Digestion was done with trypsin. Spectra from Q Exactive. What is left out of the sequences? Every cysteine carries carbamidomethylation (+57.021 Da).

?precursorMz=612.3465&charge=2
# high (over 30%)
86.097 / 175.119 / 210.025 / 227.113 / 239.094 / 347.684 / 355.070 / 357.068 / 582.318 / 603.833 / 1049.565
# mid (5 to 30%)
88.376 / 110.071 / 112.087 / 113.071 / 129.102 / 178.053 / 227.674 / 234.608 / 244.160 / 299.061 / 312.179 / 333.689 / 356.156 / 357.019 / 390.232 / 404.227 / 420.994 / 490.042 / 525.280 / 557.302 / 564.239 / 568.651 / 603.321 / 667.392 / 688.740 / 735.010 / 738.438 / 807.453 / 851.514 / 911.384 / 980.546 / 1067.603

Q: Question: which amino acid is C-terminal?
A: It is arginine (R).

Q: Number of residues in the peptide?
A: 10 amino acid residues.

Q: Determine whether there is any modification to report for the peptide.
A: No modification to report.

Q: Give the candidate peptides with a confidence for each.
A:
1) SRELAHLLER	99%

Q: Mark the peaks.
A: 86.097 [imm(L/I)], 110.071 [imm(H)], 112.087 [imm(R-NH3)], 175.119 [y1], 227.113 [b2-NH3], 347.684 [b6 2+], 356.156 [b3-NH3], 404.227 [b7 2+], 525.280 [b9 2+], 557.302 [b5], 603.833 [prec-NH3 2+], 667.392 [y5], 738.438 [y6], 807.453 [b7], 851.514 [y7], 980.546 [y8], 1049.565 [b9]

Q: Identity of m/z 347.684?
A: That peak, m/z 347.684, is b6 2+: the first 6 residues (SRELAH), charge 2+.